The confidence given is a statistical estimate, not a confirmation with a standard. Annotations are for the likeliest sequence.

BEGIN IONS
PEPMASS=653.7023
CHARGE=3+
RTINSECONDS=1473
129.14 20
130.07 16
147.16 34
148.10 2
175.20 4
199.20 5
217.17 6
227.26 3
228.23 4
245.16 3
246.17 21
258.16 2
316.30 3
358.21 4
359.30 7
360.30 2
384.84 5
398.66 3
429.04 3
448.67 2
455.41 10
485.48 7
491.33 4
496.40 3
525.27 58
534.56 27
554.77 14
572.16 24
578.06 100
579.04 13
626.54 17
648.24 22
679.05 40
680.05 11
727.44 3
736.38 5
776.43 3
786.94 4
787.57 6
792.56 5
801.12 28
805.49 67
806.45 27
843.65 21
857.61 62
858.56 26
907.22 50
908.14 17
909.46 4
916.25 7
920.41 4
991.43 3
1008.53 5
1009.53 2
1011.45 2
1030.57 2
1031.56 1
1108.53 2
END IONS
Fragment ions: y1-H2O at 129.14 | y1 at 147.16 | a2 at 199.20 | b2 at 227.26 | y2-H2O at 228.23 | y2 at 246.17 | y3 at 359.30 | y3 iso1 at 360.30 | b4 at 496.40 | b13+++ at 534.56 | b14+++ at 572.16 | y9++ at 578.06 | y10-H2O++ at 626.54 | b11++ at 679.05 | b12++ at 727.44 | b7-H2O at 787.57 | b13++ at 801.12 | b7 at 805.49 | b7 iso1 at 806.45 | b14++ at 857.61 | b15++ at 907.22
Assignment: IIIRGHDEREHPFLVK - firm, 99%
Modifications: none
Monoisotopic mass: 1958.0850 Da
Intensity explained: 64%
Backbone bonds with an ion: 8 of 15

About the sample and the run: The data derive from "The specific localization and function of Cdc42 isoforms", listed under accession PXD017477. The origin of the sample is Homo sapiens. Experimental condition: strain: HEK; material: cell lysate; extract: GFP-Trap immunoprecipitation, on-bead trypsin/LysC digest; time: 2 days after transfection. Protein digestion was performed with trypsin. Mass spectrometer Orbitrap Fusion, fragmentation HCD. MS2 resolution: low (0.5 m/z tolerance).